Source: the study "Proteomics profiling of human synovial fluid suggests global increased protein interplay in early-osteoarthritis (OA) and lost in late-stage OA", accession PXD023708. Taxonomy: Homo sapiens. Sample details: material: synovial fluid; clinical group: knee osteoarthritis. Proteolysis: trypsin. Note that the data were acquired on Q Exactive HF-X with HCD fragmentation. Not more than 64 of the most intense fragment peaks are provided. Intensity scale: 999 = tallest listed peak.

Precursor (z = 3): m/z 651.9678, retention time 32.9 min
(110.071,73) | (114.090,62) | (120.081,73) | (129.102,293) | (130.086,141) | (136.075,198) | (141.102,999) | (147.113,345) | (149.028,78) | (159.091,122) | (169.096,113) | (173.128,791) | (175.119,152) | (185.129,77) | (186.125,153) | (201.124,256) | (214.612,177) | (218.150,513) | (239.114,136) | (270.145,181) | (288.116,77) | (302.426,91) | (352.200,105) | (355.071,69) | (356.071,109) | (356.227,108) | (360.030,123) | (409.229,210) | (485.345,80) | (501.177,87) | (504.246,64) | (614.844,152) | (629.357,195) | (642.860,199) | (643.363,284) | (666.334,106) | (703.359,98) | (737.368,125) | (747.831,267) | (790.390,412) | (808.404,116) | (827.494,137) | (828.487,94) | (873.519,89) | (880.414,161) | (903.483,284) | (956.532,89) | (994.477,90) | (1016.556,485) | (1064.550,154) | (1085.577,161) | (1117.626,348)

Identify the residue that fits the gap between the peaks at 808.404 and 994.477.
Delta = 186.073; match: tryptophan (W) (residue mass 186.079).

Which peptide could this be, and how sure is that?
TVTGTPC[Carbamidomethyl]QDWAAQEPHR
Reliability: 0.99

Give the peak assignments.
173.128 -> a2, 790.390 -> y7-H2O, 747.831 -> y12 2+, 201.124 -> b2, 409.229 -> y3, 175.119 -> y1, 737.368 -> y6, 159.091 -> immonium W, 808.404 -> y7, 666.334 -> y5, 994.477 -> y8, 501.177 -> PC[Carbamidomethyl]QD internal, 110.071 -> immonium H

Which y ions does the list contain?
y1, y3, y5, y6, y7, y8 and y12.

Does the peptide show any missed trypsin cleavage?
No missed sites.

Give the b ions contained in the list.
b2.